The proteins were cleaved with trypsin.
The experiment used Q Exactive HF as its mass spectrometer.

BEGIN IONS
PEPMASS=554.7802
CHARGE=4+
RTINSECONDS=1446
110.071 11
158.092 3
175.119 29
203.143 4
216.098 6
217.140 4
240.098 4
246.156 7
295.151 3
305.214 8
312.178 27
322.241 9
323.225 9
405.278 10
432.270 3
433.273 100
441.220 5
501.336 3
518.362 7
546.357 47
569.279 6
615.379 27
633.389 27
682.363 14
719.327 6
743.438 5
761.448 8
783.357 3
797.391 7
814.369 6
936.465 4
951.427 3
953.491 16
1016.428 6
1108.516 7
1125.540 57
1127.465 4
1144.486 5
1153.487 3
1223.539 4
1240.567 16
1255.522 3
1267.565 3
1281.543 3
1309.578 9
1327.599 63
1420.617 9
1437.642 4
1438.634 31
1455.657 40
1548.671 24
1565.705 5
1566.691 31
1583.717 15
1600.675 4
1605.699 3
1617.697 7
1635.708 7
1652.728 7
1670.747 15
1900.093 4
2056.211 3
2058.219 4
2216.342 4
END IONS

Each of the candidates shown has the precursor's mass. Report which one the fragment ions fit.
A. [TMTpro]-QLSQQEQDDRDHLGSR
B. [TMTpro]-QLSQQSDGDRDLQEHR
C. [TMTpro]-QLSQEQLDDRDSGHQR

B, namely [TMTpro]-QLSQQSDGDRDLQEHR. The counts of b and y ions that match are 9 for A, 17 for B and 8 for C.

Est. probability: 0.99
Labelled peaks:
433.273 → b1
1327.599 → y11
1125.540 → y9
546.357 → b2
1455.657 → y12
1566.691 → y13-NH3
1438.634 → y12-NH3
175.119 → y1
615.379 → b3-H2O
633.389 → b3
312.178 → y2
953.491 → y7
1240.567 → y10
1583.717 → y13
1670.747 → y14
682.363 → y5
110.071 → H immonium
405.278 → a1
1309.578 → y11-H2O
761.448 → b4
305.214 → whole tag
1652.728 → y14-H2O
797.391 → y6
1108.516 → y9-NH3
518.362 → a2
216.098 → int(SQ)
719.327 → y12-H2O 2+
569.279 → y4
1565.705 → y13-H2O
743.438 → b4-H2O
441.220 → y3
1223.539 → y10-NH3
1437.642 → y12-H2O
936.465 → y7-NH3
295.151 → y2-NH3
783.357 → y13-H2O 2+
158.092 → y1-NH3